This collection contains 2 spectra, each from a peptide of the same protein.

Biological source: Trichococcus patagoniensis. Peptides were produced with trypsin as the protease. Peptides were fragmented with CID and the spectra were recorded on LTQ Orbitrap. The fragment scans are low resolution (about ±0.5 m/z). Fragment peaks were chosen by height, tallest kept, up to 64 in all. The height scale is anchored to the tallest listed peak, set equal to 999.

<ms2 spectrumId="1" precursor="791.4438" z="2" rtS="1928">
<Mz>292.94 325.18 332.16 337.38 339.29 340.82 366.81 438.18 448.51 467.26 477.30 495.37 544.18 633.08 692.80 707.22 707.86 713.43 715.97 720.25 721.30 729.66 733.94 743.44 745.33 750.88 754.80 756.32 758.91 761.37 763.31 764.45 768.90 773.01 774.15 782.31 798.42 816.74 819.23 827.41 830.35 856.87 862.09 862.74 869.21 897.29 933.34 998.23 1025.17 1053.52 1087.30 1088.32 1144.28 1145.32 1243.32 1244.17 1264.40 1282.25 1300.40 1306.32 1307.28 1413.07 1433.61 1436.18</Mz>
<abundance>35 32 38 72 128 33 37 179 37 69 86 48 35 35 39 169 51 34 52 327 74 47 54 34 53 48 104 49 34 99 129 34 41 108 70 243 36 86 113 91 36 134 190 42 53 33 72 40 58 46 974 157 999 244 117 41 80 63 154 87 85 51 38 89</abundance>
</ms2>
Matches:
#1 PALGVGPGNVPAYIEK	secure
Peak assignments: 720.25 -> y6, 819.23 -> y7, 933.34 -> y8, 1087.30 -> y10, 544.18 -> y10^2, 1144.28 -> y11, 1243.32 -> y12, 1300.40 -> y13, 707.22 -> y14^2, 438.18 -> b5, 763.31 -> b9, 862.09 -> b10, 1306.32 -> b14, 745.33 -> b9-18, 782.31 -> p-18^2, 721.30 -> y6 13C, 764.45 -> b9 13C, 1088.32 -> y10 13C, 1145.32 -> y11 13C, 1244.17 -> y12 13C, 1307.28 -> b14 13C

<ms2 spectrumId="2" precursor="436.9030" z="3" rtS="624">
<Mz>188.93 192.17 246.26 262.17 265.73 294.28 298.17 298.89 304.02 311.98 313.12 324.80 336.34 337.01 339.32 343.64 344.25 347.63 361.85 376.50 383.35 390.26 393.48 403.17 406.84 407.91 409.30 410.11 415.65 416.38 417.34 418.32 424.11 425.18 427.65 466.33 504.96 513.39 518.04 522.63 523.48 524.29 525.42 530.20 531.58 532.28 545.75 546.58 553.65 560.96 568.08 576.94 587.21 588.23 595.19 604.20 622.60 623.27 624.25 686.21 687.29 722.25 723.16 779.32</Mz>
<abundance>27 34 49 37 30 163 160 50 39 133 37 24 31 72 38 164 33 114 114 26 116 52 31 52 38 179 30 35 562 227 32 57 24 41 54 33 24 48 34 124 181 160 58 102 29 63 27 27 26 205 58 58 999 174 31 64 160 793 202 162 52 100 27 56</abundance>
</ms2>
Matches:
#1 GVRPNVVGM[+15.9949]HAR	secure
Peak assignments: 383.35 -> y3, 530.20 -> y4, 587.21 -> y5, 294.28 -> y5^2, 686.21 -> y6, 343.64 -> y6^2, 576.94 -> y10^2, 410.11 -> b4, 623.27 -> b6, 311.98 -> b6^2, 722.25 -> b7, 361.85 -> b7^2, 779.32 -> b8, 523.48 -> b10-18^2, 588.23 -> y5 13C, 624.25 -> b6 13C, 687.29 -> y6 13C, 723.16 -> b7 13C

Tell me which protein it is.
Aldehyde-alcohol dehydrogenase (C8U37_1337, A0A2T5I843).

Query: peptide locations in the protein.
PALGVGPGNVPAYIEK (220-235), GVRPNVVGMHAR (305-316).

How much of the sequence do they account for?
The peptides cover 28 of the 867 residues, i.e. 3%.